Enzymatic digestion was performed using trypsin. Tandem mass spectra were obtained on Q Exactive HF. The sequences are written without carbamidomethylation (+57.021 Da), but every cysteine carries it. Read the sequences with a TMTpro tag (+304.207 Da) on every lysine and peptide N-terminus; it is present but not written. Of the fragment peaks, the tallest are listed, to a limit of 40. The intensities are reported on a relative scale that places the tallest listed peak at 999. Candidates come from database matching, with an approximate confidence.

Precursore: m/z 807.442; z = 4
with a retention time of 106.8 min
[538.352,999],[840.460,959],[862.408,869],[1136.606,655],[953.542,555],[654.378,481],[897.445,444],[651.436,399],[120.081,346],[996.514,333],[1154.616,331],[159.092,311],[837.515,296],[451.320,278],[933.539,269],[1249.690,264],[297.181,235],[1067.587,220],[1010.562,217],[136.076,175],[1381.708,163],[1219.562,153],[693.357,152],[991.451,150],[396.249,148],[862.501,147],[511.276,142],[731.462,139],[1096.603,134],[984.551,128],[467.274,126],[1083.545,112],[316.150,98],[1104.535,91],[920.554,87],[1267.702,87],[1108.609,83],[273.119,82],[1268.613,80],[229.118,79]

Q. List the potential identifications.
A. YSVWIGGSILASLSTFQQM[+15.9949]WISK [0.99]

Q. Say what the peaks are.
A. {"120.081": "imm. F", "136.076": "imm. Y", "159.092": "imm. W", "451.320": "y1", "538.352": "y2", "651.436": "y3", "654.378": "b3", "837.515": "y4", "840.460": "b4", "920.554": "y5-64", "953.542": "b5", "984.551": "y5", "1010.562": "b6", "1067.587": "b7", "1136.606": "b8-18", "1154.616": "b8", "1249.690": "b9-18", "1267.702": "b9"}

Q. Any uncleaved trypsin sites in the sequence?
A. No site was missed.